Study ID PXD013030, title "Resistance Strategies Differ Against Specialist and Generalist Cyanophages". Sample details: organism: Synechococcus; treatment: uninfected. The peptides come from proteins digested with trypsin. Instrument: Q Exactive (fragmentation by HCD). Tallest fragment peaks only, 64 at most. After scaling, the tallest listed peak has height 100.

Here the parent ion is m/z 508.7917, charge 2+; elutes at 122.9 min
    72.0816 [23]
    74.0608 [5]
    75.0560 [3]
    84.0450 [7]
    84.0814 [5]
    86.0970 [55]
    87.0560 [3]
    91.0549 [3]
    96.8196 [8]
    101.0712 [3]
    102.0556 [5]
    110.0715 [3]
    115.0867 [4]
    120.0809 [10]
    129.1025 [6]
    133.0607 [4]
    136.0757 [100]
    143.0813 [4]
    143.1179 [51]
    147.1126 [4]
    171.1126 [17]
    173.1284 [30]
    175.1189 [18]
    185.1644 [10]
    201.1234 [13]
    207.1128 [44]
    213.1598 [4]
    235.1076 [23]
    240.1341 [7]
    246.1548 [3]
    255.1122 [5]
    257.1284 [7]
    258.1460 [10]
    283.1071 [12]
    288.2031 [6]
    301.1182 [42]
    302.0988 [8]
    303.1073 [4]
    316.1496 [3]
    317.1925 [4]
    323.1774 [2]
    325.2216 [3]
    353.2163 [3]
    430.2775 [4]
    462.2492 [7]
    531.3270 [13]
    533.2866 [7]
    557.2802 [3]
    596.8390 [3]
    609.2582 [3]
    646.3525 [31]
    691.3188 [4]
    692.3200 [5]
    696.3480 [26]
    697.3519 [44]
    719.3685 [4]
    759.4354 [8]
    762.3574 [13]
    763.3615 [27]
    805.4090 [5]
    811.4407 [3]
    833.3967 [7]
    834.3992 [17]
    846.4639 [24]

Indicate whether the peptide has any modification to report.
None to report.

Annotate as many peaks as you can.
175.12 [y1 +R] | 246.15 [y2 +A] | 317.19 [y3 +A] | 430.28 [y4 +I] | 531.33 [y5 +T] | 646.35 [y6 +D] | 759.44 [y7 +I] | 846.46 [y8 +S] | 171.11 [b2 +GI] | 258.15 [b3 +S] | 240.13 [b3-H2O] | 353.22 [b4-H2O] | 143.12 [a2] | 316.15 [int. SID] | 74.06 [immonium T] | 86.10 [immonium L/I]

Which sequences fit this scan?
  GISIDTIAAR (99%)

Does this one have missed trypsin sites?
Missed sites: 0.

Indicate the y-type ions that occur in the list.
y1, y2, y3, y4, y5, y6, y7 and y8.

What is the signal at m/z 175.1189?
Peak at m/z 175.1189, assigned y1: the last residue (R), charge 1+.

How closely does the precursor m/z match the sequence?
Error +2.6 ppm vs. calculated m/z 508.7904.